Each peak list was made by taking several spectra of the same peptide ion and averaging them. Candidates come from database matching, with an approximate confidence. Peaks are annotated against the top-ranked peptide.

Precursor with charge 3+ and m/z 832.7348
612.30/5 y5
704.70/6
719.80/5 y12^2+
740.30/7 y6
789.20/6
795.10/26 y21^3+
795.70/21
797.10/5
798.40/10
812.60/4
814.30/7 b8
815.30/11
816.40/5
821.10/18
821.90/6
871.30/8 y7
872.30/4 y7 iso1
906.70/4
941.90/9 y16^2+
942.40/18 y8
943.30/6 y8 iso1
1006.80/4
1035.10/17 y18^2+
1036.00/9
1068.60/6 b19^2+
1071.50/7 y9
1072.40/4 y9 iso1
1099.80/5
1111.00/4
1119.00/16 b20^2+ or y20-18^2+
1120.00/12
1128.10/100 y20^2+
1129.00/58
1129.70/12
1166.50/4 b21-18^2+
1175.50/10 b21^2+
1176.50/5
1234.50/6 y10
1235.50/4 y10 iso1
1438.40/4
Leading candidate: IKGEGEAEMLGFYEAMQNHTIK
Certainty: firm
Mods: none; Chemical formula: C109H170N28O35S2; Calculated monoisotopic mass: 2495.1825 Da; Cleavages seen: 14 of 21; Source protein: Uncharacterized protein YbiB (ybiB, P30177); Location: 51-72; Protein's organism: Escherichia coli; Order not shown by the fragments: G3-E4, G5-E6, A7-E8, M9-L10, G11-F12, N18-H19, T20-I21

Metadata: Species of origin: Escherichia coli. Precursors were fragmented using CID. The fragment scans are low resolution (about ±0.5 m/z).